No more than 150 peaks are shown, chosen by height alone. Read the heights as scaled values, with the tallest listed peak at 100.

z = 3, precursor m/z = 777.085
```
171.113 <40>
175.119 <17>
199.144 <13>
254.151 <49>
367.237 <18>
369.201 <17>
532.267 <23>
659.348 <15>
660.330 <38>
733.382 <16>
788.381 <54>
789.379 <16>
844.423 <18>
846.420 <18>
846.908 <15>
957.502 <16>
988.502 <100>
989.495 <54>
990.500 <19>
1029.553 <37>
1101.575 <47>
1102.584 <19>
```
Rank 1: GLTPGVIYEGQLISIQQYGHR
Confidence: 0.99
PTMs: none
Formula: C105H165N29O31
Theoretical neutral mass: 2328.2226 Da
Matched intensity: 75%
Cleavages seen: 10 of 20
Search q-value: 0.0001
Species: Mus musculus
Stretches of unproven order: G1-L2, P4-I7, Y8-L12, S14-I15, G19-H20
Fragment annotation: 171.11 b2 | 175.12 y1 | 254.15 b3-H2O | 367.24 int. PGVI | 369.20 y3 | 532.27 y4 | 660.33 y5 | 788.38 y6 | 789.38 y6 M+1 | 846.42 y14 2+ | 988.50 y8 | 1029.55 y18 2+ | 1101.58 y9 | 1102.58 y9 M+1

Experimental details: The biological source of the sample is Mus musculus. Cleaved with trypsin. MS instrument: Q Exactive.